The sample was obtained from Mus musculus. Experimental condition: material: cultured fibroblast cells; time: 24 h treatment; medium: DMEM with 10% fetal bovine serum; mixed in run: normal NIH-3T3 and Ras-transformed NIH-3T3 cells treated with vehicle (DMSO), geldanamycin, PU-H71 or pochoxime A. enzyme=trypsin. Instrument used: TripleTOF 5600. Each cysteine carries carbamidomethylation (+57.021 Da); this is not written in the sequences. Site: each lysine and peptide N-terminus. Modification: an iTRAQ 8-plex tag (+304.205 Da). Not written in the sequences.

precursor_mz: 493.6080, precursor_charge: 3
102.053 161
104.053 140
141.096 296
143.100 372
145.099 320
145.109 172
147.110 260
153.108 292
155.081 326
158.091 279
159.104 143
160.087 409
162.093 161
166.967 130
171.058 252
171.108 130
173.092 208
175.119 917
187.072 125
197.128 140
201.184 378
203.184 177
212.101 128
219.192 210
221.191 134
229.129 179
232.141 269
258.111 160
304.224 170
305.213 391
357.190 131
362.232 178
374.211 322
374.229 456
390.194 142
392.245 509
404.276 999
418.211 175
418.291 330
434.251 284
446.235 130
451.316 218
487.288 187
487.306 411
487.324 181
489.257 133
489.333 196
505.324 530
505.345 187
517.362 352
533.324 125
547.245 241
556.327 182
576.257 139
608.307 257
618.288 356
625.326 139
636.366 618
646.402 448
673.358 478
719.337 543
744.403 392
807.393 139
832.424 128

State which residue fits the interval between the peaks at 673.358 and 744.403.
Spacing 71.045 -> alanine (A), residue mass 71.037.

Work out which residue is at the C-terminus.
It is arginine (R).

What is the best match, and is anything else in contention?
SIMVAGELGAAR
Match probability: 90%

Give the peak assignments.
175.119: y1
636.366: b3
505.324: b2
392.245: b1
673.358: y7
487.306: y5
744.403: y8
305.213: whole tag
374.211: y4
158.091: y1-17
487.324: b2-18
229.129: y2-17
104.053: imm(M)
357.190: y4-17

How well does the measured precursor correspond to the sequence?
The calculated m/z equals 493.6149; accordingly, the error equals -14.0 ppm.

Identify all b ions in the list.
b1, b2 and b3.